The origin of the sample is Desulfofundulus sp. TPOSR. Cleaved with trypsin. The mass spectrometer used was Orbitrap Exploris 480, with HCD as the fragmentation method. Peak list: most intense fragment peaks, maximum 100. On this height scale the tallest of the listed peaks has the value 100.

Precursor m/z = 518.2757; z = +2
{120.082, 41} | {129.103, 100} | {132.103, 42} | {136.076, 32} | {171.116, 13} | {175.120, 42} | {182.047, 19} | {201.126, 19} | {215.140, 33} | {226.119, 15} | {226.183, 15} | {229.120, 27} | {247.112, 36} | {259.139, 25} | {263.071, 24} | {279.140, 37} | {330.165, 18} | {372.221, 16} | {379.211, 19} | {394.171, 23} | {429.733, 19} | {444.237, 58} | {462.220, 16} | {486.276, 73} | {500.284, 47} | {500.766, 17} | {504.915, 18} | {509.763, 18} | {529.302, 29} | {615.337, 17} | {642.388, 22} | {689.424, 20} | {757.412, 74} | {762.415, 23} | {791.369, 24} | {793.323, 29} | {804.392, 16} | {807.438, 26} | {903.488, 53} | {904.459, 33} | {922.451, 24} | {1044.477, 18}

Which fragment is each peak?
132.103 y1
201.126 a2
215.140 y2-CH4SO
229.120 b2
279.140 y2
379.211 b7^2+
394.171 y3
486.276 precursor-CH4SO^2+
509.763 precursor-NH3^2+
529.302 b5
615.337 y6-CH4SO
642.388 b6
757.412 b7
807.438 y7
904.459 b8
922.451 y8

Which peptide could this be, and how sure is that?
LDKATIDM[+15.9949]L
Confidence in the match: 99%

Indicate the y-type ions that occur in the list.
y1, y2, y3, y7 and y8.